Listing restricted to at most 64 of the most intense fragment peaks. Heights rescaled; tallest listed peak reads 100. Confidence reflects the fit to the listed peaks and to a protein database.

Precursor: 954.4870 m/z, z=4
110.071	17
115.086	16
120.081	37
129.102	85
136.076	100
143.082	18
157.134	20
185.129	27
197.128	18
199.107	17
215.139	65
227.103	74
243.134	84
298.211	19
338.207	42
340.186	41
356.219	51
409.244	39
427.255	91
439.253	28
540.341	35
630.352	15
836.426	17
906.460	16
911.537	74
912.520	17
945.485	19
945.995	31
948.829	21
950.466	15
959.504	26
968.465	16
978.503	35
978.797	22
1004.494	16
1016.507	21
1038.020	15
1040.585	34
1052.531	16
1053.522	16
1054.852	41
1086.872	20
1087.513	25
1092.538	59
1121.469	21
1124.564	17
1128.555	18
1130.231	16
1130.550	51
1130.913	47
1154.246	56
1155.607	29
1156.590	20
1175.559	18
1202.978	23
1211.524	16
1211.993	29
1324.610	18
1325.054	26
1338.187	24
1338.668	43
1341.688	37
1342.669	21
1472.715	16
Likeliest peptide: ELIAIIDDGTVSNNQAKDVFAKMWDEPALAAAQAAK - 0.90
Mods: none
Molecular formula: C168H268N44O55S
Cleavages seen: 15 of 35
Taxon: Akkermansia muciniphila
Neutral mass: 3813.919 Da
Assignments: b4 = 427.255 | y1-H2O = 129.102 | b2 = 243.134 | y10 = 911.537 | int EP = 227.103 | a2 = 215.139 | y31^3 = 1092.538 | b3 = 356.219 | b3-H2O = 338.207 | y30^3 = 1054.852 | b4-H2O = 409.244 | immonium F = 120.081 | b13 = 1341.688 | b5 = 540.341 | y11 = 1040.585 | y12 = 1155.607 | int IA = 185.129 | y18^2 = 959.504 | y25^2 = 1338.187 | y29^3 = 1016.507 | int IA-CO = 157.134 | int LIA = 298.211 | int AA = 143.082 | int EP-CO = 199.107 | y16^2 = 836.426 | y14 = 1472.715 | y32^3 = 1130.231 | int AA-CO = 115.086 | y7 = 630.352

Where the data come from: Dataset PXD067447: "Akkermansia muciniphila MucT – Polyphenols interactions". Biological source: Akkermansia muciniphila ATCC BAA-835. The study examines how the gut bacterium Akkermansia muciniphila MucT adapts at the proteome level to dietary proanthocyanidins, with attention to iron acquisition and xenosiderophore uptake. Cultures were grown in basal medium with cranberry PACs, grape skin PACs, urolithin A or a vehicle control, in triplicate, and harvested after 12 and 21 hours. Sample conditions: strain: MucT (ATCC BAA-835); material: cells; medium: basal medium; treatment: vehicle control; time: 21 h. Proteins were digested with trypsin. Run on Orbitrap Exploris 480, fragmented with HCD.